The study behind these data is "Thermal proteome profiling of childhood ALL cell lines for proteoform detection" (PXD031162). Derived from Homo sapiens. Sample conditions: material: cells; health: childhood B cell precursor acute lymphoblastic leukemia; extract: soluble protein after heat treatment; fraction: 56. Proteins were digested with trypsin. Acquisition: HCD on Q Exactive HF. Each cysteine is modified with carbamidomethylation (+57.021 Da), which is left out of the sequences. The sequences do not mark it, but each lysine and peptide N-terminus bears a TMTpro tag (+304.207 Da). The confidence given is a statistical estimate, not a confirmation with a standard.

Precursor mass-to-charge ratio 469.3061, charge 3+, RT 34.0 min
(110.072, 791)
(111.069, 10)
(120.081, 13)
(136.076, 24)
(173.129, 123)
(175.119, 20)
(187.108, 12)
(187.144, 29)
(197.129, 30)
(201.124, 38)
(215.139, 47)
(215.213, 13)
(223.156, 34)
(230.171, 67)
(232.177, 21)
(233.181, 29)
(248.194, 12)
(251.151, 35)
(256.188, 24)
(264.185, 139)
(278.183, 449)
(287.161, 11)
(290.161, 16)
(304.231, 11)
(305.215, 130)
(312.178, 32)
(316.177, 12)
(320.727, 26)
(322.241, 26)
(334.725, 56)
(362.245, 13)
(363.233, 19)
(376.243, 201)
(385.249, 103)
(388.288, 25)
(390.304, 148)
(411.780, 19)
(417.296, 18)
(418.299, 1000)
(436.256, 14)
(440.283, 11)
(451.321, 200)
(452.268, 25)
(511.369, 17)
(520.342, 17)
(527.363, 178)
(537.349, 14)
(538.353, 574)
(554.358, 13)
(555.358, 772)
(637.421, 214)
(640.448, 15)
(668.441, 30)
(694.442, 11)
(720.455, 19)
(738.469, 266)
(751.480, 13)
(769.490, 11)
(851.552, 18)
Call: LHITVSK
Reliability: 0.99
Chemical formula: C52[13C]14H114N12[15N]4O16; Calculated monoisotopic mass: 1404.8950 Da; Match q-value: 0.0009; Protein match: Ras-related GTP-binding protein C (RRAGC, Q9HB90)
Assigned peaks: 110.072: Imm-H, 173.129: TV-CO internal, 187.108: VS internal, 187.144: IT-CO internal, 197.129: IT-H2O internal, 201.124: TV internal, 215.139: IT internal, 223.156: HI-CO internal, 251.151: HI internal, 278.183: b2^2+, 305.215: intact tag, 334.725: b3^2+, 376.243: b4-H2O^2+, 385.249: b4^2+, 390.304: a1, 418.299: b1, 451.321: y1, 520.342: y2-H2O, 527.363: a2, 537.349: b2-H2O, 538.353: y2, 555.358: b2, 637.421: y3, 640.448: a3, 668.441: b3, 720.455: y4-H2O, 738.469: y4, 751.480: b4-H2O, 769.490: b4, 851.552: y5